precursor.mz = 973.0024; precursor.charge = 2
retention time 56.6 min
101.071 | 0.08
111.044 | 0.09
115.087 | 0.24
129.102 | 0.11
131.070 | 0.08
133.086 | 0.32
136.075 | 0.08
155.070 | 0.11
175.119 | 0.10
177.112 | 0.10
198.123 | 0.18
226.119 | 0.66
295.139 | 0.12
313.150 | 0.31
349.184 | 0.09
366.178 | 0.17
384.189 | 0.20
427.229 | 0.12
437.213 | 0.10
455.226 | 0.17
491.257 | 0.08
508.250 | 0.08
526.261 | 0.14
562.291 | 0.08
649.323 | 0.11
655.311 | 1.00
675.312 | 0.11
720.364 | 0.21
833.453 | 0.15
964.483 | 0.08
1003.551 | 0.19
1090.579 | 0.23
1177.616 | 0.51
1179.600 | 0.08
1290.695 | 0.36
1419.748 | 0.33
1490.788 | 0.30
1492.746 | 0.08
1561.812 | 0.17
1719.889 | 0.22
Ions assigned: 101.071 immonium Q | 175.119 y1 | 198.123 a2 | 226.119 b2 | 295.139 b3-H2O | 313.150 b3 | 349.184 y3 | 366.178 b4-H2O | 384.189 b4 | 427.229 a5 | 437.213 b5-H2O | 455.226 b5 | 491.257 y5 | 508.250 b6-H2O | 526.261 b6 | 562.291 y6 | 649.323 y7 | 655.311 b7 | 720.364 y8 | 833.453 y9 | 964.483 precursor-NH3 2+ | 1003.551 y11 | 1090.579 y12 | 1177.616 y13 | 1290.695 y14 | 1419.748 y15 | 1490.788 y16 | 1561.812 y17 | 1719.889 y19
Possible sequences:
* PQSAAAELSSGLLASAAASSR (prob. 99%)
Error: -0.5 ppm; Bond coverage: 16 of 20; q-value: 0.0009; Protein's organism: Homo sapiens; Specificity: one end was not made by the enzyme; Residues whose order the peaks leave open: P1-Q2, G11-L12

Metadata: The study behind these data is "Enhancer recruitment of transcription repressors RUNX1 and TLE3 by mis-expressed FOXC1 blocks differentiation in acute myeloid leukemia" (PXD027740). Organism(s): Homo sapiens. Sample conditions: clinical group: acute myeloid leukemia; treatment: FOXC1 antibody pull-down; extract: RIME immunoprecipitate. Proteins were digested with trypsin. Fragmentation: HCD; instrument: Q Exactive.